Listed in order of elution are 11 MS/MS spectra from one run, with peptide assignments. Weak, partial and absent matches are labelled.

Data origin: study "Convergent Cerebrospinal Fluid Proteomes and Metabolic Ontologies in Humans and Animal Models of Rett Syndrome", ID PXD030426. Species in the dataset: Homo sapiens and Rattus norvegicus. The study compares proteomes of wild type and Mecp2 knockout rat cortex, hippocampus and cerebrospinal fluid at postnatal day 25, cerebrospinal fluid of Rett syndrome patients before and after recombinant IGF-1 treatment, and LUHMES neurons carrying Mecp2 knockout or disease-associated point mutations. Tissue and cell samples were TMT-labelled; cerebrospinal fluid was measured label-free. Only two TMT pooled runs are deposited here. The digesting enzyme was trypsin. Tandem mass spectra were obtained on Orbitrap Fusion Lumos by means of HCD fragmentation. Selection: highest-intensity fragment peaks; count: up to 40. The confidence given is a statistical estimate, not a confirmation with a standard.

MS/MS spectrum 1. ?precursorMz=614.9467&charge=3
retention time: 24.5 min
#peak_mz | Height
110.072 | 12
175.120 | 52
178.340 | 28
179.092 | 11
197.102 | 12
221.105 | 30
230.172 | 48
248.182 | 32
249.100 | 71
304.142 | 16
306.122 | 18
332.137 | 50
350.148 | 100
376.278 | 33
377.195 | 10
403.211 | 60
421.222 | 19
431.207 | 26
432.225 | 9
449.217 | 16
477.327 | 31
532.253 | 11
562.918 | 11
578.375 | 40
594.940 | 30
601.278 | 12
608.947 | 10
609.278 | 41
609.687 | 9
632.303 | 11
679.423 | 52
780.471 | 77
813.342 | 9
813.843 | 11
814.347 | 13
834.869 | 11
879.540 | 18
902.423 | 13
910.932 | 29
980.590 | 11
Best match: no confident match

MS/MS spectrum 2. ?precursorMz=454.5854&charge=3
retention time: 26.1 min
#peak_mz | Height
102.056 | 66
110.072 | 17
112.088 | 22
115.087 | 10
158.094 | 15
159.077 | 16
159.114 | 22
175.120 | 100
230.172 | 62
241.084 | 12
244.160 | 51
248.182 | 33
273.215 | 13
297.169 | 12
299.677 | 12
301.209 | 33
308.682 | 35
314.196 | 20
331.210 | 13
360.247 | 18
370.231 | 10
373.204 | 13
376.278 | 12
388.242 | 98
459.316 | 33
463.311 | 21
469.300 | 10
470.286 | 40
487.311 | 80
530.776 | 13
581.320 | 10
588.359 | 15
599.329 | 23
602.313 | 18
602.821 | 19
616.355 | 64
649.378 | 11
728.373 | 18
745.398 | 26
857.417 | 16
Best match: (+229.16)-GLSEEPTSRR via the M+1 peak (0.50); (+229.16)-GLESEPTSRR via the M+1 peak (0.15)
Peak assignments, taking the likeliest candidate:
102.056 → Imm-E
112.088 → Imm-R-NH3
158.094 → y1-NH3
175.120 → y1
230.172 → cleaved tag
299.677 → y5-H2O(2+)
308.682 → y5(2+)
314.196 → y2-NH3
373.204 → y6(2+)
459.316 → a3
469.300 → b3-H2O
487.311 → b3
588.359 → a4
599.329 → y5-NH3
616.355 → b4
728.373 → y6-NH3
745.398 → b5
857.417 → y7-NH3

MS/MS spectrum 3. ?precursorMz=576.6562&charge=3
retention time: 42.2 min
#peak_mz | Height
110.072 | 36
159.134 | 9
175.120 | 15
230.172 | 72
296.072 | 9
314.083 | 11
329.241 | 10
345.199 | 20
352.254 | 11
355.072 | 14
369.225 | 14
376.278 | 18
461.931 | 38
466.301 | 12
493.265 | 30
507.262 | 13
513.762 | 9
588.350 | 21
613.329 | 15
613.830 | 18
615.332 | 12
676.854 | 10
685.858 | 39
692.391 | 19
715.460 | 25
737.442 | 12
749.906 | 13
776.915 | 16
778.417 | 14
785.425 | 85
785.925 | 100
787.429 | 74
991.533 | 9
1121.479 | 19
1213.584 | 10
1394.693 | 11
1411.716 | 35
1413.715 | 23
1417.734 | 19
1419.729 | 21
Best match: (+229.16)-DK(+229.16)C(+57.02)EPLEK(+229.16) with a sodium ion in place of a proton (+21.982 Da); the site is not settled (0.40)
Peak assignments:
230.172 → cleaved tag
345.199 → b1
369.225 → y4(2+)
376.278 → y1
461.931 → y7(3+)
513.762 → y6(2+)
676.854 → b7(2+)
692.391 → y7(2+)
737.442 → y4
991.533 → b4

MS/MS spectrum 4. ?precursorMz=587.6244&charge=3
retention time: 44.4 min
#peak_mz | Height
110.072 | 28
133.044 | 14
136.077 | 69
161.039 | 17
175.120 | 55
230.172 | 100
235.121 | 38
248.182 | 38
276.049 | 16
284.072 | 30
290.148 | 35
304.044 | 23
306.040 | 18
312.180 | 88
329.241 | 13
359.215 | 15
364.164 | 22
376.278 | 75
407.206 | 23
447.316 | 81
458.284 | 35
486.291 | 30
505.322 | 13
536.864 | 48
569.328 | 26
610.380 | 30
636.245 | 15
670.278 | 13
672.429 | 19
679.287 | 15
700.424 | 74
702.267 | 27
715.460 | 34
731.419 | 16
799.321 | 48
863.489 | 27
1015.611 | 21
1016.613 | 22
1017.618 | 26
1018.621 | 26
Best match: (+229.16)-GAQTLYVPN(+0.98)C(+57.02)DHR (0.90)
Peak assignments:
110.072 → Imm-H
133.044 → Imm-C(cam)
136.077 → Imm-Y
175.120 → y1
230.172 → cleaved tag
312.180 → y2
486.291 → b3
569.328 → b4-H2O
672.429 → a5
700.424 → b5
702.267 → y5
799.321 → y6
863.489 → b6

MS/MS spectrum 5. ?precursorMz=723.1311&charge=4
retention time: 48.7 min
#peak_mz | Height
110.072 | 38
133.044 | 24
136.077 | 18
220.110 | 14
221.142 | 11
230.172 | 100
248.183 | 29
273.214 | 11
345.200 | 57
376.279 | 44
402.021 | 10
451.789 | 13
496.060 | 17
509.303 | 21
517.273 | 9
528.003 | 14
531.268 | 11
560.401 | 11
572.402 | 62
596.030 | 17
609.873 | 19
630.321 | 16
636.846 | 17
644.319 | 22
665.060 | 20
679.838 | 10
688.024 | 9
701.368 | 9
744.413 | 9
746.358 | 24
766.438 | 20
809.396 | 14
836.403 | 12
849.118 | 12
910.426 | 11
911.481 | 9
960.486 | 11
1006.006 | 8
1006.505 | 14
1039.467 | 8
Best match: (+229.16)-N(+0.98)LREGTC(+57.02)PEAPTDEC(+57.02)K(+229.16)PVK(+229.16) (0.90)
Peak assignments:
133.044 → Imm-C(cam)
230.172 → cleaved tag
345.200 → b1
376.279 → y1
531.268 → b7(2+)
572.402 → y3
609.873 → y6(2+)
644.319 → b9(2+)
679.838 → b10(2+)
766.438 → y9(2+)
836.403 → b13(2+)
849.118 → y18(3+)

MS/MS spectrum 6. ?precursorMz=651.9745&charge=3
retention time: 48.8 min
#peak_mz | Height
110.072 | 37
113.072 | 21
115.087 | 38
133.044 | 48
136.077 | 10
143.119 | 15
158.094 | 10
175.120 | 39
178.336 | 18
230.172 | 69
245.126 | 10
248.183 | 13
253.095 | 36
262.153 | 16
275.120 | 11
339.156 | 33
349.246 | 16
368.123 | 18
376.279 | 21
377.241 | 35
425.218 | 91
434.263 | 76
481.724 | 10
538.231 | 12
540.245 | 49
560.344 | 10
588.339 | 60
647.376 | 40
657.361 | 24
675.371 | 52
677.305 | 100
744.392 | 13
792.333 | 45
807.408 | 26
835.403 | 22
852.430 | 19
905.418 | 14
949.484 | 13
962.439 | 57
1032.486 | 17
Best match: (+229.16)-FGPGSC(+57.02)RGLDHDYSR via the M+1 peak (0.90)
Peak assignments:
110.072 → Imm-H
133.044 → Imm-C(cam)
136.077 → Imm-Y
158.094 → y1-NH3
175.120 → y1
230.172 → cleaved tag
245.126 → y2-NH3
253.095 → int. DH
262.153 → y2
339.156 → y5(2+)
349.246 → a1
368.123 → int. DHD
377.241 → b1
425.218 → y3
434.263 → b2
481.724 → y8(2+)
540.245 → y4
560.344 → a4
588.339 → b4
647.376 → a5
657.361 → b5-H2O
675.371 → b5
677.305 → y5
792.333 → y6
807.408 → a6
835.403 → b6
905.418 → y7
962.439 → y8

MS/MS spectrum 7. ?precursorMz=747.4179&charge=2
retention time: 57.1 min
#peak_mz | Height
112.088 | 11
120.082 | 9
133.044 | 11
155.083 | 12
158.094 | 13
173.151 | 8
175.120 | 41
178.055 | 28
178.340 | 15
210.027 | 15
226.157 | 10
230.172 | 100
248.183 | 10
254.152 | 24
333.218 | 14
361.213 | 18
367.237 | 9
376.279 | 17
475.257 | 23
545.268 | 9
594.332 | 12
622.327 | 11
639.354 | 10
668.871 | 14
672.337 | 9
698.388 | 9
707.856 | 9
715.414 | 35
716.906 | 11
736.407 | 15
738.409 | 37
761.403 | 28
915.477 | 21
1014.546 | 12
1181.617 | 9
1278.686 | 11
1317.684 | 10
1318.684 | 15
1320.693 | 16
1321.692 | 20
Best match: (+229.16)-MNFRPGVLSSR via the M+1 peak (0.99)
Peak assignments:
112.088 → Imm-R-NH3
120.082 → Imm-F
155.083 → int. PG
158.094 → y1-NH3
175.120 → y1
230.172 → cleaved tag
254.152 → int. PGV
333.218 → a1
361.213 → b1
367.237 → int. PGVL
475.257 → b2
594.332 → a3
622.327 → b3
698.388 → y7-NH3
715.414 → y7
738.409 → prec-NH3(2+)
761.403 → b4-NH3
915.477 → b6-NH3
1014.546 → b7-NH3

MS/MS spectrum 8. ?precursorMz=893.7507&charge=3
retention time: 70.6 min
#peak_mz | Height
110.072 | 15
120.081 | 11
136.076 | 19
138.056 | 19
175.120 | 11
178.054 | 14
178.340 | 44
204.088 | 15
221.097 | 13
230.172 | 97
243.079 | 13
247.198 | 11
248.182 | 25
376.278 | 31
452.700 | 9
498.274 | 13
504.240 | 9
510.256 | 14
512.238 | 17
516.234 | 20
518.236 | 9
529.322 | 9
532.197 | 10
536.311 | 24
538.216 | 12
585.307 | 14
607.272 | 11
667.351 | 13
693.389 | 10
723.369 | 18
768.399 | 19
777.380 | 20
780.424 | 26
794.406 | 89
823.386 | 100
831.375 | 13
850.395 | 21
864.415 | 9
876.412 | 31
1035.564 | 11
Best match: (+229.16)-MHSMN(+0.98)GFM(+15.99)YGNQPGLTMC(+57.02)K(+229.16) (0.85); (+229.16)-MHSMN(+0.98)GFMYGNQP(+15.99)GLTMC(+57.02)K(+229.16) (0.10)
Peak assignments, taking the likeliest candidate:
110.072 → Imm-H
120.081 → Imm-F
136.076 → Imm-Y
230.172 → cleaved tag
376.278 → y1
498.274 → b2
518.236 → b7(2+)
536.311 → y2
585.307 → b3
667.351 → y3
768.399 → y4
831.375 → b5
1035.564 → y7

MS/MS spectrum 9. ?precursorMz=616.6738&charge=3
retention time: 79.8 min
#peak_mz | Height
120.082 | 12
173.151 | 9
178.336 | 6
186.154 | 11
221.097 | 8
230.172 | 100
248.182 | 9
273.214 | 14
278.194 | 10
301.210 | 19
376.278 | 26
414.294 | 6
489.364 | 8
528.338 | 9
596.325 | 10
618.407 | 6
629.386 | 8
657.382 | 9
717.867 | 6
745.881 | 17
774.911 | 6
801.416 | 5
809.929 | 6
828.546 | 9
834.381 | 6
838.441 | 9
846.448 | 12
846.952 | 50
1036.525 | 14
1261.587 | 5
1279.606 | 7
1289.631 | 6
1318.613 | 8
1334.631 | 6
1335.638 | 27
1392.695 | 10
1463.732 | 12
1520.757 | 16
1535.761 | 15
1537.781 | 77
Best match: none found

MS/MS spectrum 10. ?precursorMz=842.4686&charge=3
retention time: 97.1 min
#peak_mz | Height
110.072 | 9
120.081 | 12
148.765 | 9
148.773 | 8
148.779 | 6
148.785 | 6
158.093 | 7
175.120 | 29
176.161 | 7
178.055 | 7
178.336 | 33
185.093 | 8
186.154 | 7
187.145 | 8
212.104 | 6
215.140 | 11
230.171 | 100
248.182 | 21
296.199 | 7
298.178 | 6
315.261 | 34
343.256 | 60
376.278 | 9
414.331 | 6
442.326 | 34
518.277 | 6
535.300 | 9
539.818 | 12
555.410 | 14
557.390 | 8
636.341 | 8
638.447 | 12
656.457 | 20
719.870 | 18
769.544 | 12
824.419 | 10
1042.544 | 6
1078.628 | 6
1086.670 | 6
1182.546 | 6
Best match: (+229.16)-LVLTLTTDAC(+57.02)EGK(+229.16)ENFVR via the M+1 peak (0.99)
Peak assignments:
120.081 → Imm-F
158.093 → y1-NH3
175.120 → y1
187.145 → int. LT-CO
215.140 → int. LT
230.171 → cleaved tag
315.261 → a1
343.256 → b1
414.331 → a2
442.326 → b2
518.277 → y4-NH3
535.300 → y4
539.818 → y7(2+)
555.410 → b3
638.447 → b4-H2O
656.457 → b4
719.870 → y10(2+)
769.544 → b5
1078.628 → y7
1086.670 → b8

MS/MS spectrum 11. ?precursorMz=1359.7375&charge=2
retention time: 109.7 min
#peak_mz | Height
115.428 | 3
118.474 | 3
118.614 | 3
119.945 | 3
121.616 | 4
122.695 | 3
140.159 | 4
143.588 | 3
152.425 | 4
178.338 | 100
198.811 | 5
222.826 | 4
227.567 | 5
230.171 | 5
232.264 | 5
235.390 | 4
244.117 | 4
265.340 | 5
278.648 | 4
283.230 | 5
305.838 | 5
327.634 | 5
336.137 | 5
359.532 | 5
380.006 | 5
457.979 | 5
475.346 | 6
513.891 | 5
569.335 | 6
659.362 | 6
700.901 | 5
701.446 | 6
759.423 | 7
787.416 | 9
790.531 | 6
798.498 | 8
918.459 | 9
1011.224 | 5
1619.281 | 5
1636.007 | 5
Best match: (+229.16)-GTEAAGAMFLEAIPMSIPPEVK(+229.16) via the M+1 peak (0.85)
Peak assignments:
230.171 → cleaved tag
475.346 → y2
659.362 → b5
701.446 → y4
759.423 → a7
787.416 → b7
798.498 → y5
918.459 → b8